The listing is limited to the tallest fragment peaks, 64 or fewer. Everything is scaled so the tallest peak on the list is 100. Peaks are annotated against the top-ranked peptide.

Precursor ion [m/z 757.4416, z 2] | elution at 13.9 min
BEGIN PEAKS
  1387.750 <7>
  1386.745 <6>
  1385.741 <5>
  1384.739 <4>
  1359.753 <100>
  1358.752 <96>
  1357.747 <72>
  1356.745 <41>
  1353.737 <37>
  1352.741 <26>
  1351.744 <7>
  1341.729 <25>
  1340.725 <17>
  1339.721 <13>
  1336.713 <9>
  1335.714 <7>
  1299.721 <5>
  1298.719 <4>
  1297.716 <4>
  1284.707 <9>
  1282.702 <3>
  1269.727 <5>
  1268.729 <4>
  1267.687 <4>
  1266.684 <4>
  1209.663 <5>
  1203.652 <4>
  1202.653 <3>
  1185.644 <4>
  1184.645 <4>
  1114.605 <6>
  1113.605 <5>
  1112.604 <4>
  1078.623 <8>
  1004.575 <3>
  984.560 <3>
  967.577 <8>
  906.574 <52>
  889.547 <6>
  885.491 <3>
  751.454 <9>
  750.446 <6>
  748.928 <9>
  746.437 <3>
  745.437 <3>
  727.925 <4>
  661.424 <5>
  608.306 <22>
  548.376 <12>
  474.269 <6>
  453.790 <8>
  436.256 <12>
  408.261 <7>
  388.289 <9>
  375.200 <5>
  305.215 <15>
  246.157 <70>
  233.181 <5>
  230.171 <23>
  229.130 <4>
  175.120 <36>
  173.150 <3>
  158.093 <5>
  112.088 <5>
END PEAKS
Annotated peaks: y(2) = 246.157; y(5) = 906.574; y(1) = 175.120; b(3) = 608.306; cleaved tag = 305.215; b(1) = 436.256; precursor-NH3²⁺ = 748.928; y(5)²⁺ = 453.790; y(7) = 1078.623; a(1) = 408.261; y(5)-NH3 = 889.547; y(4) = 474.269; y(1)-NH3 = 158.093; imm(R-NH3) = 112.088; int K[TMTpro]VE = 661.424; y(3) = 375.200; b(6)+i = 1269.727; b(6) = 1268.729; y(2)-NH3 = 229.130; y(6)-NH3 = 1004.575
Candidate sequences:
1) [TMTpro]-MGDK[TMTpro]VEAR (prob. 99%)
Formula: C52[13C]14H114N14[15N]4O19S
Precursor error: +7.1 ppm
Residues whose order the peaks leave open: G2-D3

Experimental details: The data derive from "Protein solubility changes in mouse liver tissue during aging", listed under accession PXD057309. Biological source: Mus musculus. Sample conditions: run type: fraction series; material: liver; fraction: 40. Digestion of the proteins employed trypsin. Measured on Orbitrap Exploris 480 (HCD).